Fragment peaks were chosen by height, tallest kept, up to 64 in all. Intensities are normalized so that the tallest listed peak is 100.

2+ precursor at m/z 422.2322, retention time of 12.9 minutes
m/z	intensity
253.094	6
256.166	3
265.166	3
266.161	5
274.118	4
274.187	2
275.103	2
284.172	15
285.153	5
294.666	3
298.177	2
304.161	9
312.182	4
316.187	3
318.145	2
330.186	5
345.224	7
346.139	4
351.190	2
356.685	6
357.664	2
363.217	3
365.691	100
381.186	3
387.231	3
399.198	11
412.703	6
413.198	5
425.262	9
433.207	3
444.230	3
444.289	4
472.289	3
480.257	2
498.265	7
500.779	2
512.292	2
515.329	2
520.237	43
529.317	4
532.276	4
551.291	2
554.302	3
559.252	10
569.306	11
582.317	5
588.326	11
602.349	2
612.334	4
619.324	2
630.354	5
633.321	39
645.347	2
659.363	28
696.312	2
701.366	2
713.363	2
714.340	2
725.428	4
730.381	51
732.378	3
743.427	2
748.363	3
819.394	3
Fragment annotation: 304.16 (y2 +ER), 433.21 (y3 +E), 520.24 (y4 +S), 633.32 (y5 +L), 730.38 (y6 +P), 365.69 (y6^2+), 356.69 (y6-18^2+), 298.18 (int. PLS)
Shortlist:
1. IPLSEER | 0.95
Molecular formula: C36H62N10O13
Monoisotopic mass: 842.4498 Da
Matched intensity: 50%
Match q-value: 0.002
From protein: Oxidase, FAD binding (MXAN_1676, Q1DBP5)
Position in protein: 206-212
Precursor neutral mass: 842.450 Da
Residues the ladder does not order: E6-R7
Further peaks fit a co-eluting peptide: LAAYLHR (2+), giving 256.17 (b3), 425.26 (y3), 588.33 (y4), 659.36 (y5)

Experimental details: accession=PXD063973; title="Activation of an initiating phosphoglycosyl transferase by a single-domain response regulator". organism=Myxococcus xanthus DK 1622. Sample details: strain: DK1622 background; material: cells. The sample was digested using trypsin. Precursors were fragmented using HCD; instrument: Orbitrap Exploris 480.